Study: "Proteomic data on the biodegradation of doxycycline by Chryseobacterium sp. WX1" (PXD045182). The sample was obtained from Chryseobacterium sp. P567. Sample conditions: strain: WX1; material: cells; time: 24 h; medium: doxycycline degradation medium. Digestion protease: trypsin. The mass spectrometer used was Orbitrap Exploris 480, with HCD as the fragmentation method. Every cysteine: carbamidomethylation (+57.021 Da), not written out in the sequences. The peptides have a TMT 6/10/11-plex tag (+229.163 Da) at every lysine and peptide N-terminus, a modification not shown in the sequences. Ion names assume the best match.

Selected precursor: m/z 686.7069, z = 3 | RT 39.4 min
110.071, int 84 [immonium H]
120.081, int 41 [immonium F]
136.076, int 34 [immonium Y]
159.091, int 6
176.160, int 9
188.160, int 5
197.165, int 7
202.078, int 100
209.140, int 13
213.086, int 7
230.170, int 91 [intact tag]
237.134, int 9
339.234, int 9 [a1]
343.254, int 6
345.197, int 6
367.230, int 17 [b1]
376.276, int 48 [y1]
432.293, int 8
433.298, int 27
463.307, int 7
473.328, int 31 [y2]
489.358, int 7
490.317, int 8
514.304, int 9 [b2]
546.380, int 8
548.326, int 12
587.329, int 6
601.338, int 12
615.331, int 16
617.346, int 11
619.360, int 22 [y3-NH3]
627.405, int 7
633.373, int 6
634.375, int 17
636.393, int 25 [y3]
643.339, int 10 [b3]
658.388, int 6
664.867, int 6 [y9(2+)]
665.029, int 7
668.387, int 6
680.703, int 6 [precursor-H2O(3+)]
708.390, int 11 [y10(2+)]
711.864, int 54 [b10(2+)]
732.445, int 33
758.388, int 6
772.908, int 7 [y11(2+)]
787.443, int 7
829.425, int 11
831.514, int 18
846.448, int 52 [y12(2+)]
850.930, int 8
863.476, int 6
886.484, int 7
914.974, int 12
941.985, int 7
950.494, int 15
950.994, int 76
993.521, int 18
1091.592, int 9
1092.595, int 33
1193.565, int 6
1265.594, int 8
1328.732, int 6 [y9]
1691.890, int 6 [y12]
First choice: HFESPVVLFDYPK with a sodium ion in place of a proton (+21.982 Da); the site is not settled, 90%